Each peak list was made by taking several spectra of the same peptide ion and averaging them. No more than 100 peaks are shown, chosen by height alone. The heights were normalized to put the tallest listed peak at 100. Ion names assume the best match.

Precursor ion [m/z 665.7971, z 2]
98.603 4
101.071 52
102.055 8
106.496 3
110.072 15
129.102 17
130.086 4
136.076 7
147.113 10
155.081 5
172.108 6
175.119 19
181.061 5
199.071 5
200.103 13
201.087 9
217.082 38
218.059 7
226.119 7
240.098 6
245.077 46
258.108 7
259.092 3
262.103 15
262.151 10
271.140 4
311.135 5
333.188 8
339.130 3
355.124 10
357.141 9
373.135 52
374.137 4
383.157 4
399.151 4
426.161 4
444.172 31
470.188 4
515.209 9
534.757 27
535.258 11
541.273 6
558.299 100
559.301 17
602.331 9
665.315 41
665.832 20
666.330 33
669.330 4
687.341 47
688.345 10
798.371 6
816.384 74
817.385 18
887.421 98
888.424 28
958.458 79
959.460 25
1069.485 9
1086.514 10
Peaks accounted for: 175.119 is y1 +R, 262.151 is y2 +S, 333.188 is y3 +A, 558.299 is y5 +PQ, 687.341 is y6 +E, 816.384 is y7 +E, 887.421 is y8 +A, 958.458 is y9 +A, 1086.514 is y10 +Q, 245.077 is b2 +DE, 373.135 is b3 +Q, 444.172 is b4 +A, 515.209 is b5 +A, 541.273 is y5-NH3, 669.330 is y6-H2O, 798.371 is y7-H2O, 1069.485 is y10-NH3, 534.757 is y10-H2O++, 355.124 is b3-H2O, 426.161 is b4-H2O, 217.082 is a2, 172.108 is internal QA-CO, 200.103 is internal QA, 201.087 is internal AE, 226.119 is internal PQ, 240.098 is internal EQ-H2O, 258.108 is internal EQ, 259.092 is internal EE, 271.140 is internal QAA, 101.071 is imm Q, 102.055 is imm E, 374.137 is b3 isotope, 535.258 is y10-H2O++ isotope, 559.301 is y5 isotope, 688.345 is y6 isotope, 817.385 is y7 isotope, 888.424 is y8 isotope, 959.460 is y9 isotope
Potential peptides:
1) DEQAAEEPQASR (almost certain)
Mods: none | Chemical formula: C52H83N17O24 | Calculated monoisotopic mass: 1329.5797 Da | Explained intensity: 80% | Source protein: Zinc/cadmium/lead-transporting P-type ATPase (zntA, P37617) | Protein positions: 113-124 | Species: Escherichia coli

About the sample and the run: Organism of origin: Escherichia coli. These are HCD spectra.